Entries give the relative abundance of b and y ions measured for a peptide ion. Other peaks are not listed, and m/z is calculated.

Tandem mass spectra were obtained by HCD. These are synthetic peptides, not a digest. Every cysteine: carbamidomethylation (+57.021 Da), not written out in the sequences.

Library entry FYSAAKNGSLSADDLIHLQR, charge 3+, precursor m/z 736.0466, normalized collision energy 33
175.119,27 y1
277.164,29 y4²⁺
303.178,19 y2
311.139,30 b2
333.706,11 y5²⁺
390.248,7 y6²⁺
398.171,12 b3
416.262,39 y3
447.761,10 y7²⁺
505.275,9 y8²⁺
540.245,8 b5
540.793,8 y9²⁺
553.320,100 y4
584.309,11 y10²⁺
640.852,5 y11²⁺
666.405,47 y5
712.878,6 y13²⁺
714.326,6 b14²⁺
769.900,10 y14²⁺
770.868,4 b15²⁺
779.489,26 y6
782.383,5 b7
833.947,17 y15²⁺
839.405,3 b8
869.466,12 y16²⁺
894.516,20 y7
904.984,7 y17²⁺
926.437,6 b9
948.500,25 y18²⁺
1009.543,27 y8
1039.521,4 b10
1080.580,21 y9
1167.612,31 y10
1280.696,7 y11
1367.728,6 y12
1424.749,11 y13
1427.644,6 b14
1538.792,8 y14
1540.728,6 b15

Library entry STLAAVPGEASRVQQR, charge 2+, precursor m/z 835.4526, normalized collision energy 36
175.119,15 y1
302.171,15 b3
373.208,53 b4
444.245,51 b5
543.314,12 b6
564.299,64 y10²⁺
826.430,13 b9
1127.592,100 y10

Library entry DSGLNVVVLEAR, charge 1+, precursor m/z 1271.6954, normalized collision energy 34
175.119,43 y1
246.156,68 y2
260.088,3 b3
373.172,9 b4
375.199,6 y3
487.215,18 b5
488.283,9 y4
586.283,48 b6
587.351,7 y5
685.352,29 b7
686.420,5 y6
784.420,17 b8
785.488,5 y7
897.504,6 b9
899.531,3 y8
1012.615,3 y9
1026.547,4 b10
1069.636,4 y10
1156.668,100 y11

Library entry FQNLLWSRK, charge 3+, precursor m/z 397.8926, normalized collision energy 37
147.113,13 y1
276.134,56 b2
288.666,3 y4²⁺
303.214,6 y2
345.208,3 y5²⁺
390.177,36 b3
390.246,45 y3
401.750,1 y6²⁺
503.261,5 b4
576.325,100 y4
689.409,34 y5
802.493,7 y6
916.536,3 y7

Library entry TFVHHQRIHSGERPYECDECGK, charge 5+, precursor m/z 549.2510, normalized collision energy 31
147.113,13 y1
204.134,14 y2
243.129,14 b4²⁺
249.123,21 b2
364.165,22 y3
485.251,7 b4
493.208,23 y4
608.234,16 y5
658.994,19 b16³⁺
707.646,14 y17³⁺
712.338,10 b17³⁺
750.680,9 b18³⁺
753.332,100 y18³⁺
768.265,12 y6
799.019,14 y19³⁺

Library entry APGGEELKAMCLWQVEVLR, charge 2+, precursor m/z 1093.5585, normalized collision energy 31
169.097,10 b2
175.119,37 y1
226.119,1 b3
283.140,6 b4
288.203,14 y2
387.271,25 y3
412.183,26 b5
516.314,34 y4
541.225,47 b6
615.382,28 y5
654.309,61 b7
667.341,4 y10²⁺
743.441,33 y6
766.907,14 y12²⁺
782.404,61 b8
823.449,10 y13²⁺
853.441,46 b9
887.971,7 y14²⁺
929.520,45 y7
952.492,3 y15²⁺
981.003,13 y16²⁺
984.482,26 b10
1009.514,32 y17²⁺
1042.604,24 y8
1058.040,37 y18²⁺
1144.513,8 b11
1202.635,54 y9
1257.597,9 b12
1333.676,60 y10
1404.713,100 y11
1443.676,6 b13
1532.808,33 y12
1645.892,6 y13

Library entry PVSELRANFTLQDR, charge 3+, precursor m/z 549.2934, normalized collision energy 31
175.119,8 y1
197.128,10 b2
266.148,1 y4²⁺
284.160,1 b3
290.146,1 y2
341.698,1 b6²⁺
418.204,2 y3
434.238,1 b8²⁺
507.772,1 b9²⁺
531.289,3 y4
558.296,1 b10²⁺
560.797,1 y9²⁺
617.339,13 y10²⁺
632.336,2 y5
681.860,4 y11²⁺
725.376,100 y12²⁺
774.910,37 y13²⁺
779.405,1 y6
867.468,1 b8
893.448,1 y7
964.485,1 y8
1014.537,1 b9

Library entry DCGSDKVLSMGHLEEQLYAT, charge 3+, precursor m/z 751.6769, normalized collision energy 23
120.066,11 y1
191.103,21 y2
276.065,1 b2
354.166,4 y3
467.250,1 y4
535.145,1 b5
644.276,1 b12²⁺
762.309,1 b7
765.340,2 b14²⁺
829.861,4 b15²⁺
875.393,1 b8
893.890,48 b16²⁺
950.432,100 b17²⁺
1031.964,42 b18²⁺
1067.483,9 b19²⁺

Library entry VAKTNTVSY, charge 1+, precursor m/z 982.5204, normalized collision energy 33
171.113,9 b2
182.081,8 y1
269.113,12 y2
299.208,40 b3
400.255,80 b4
514.298,54 b5
615.346,70 b6
714.414,100 b7
801.446,30 b8
812.415,39 y7
883.452,15 y8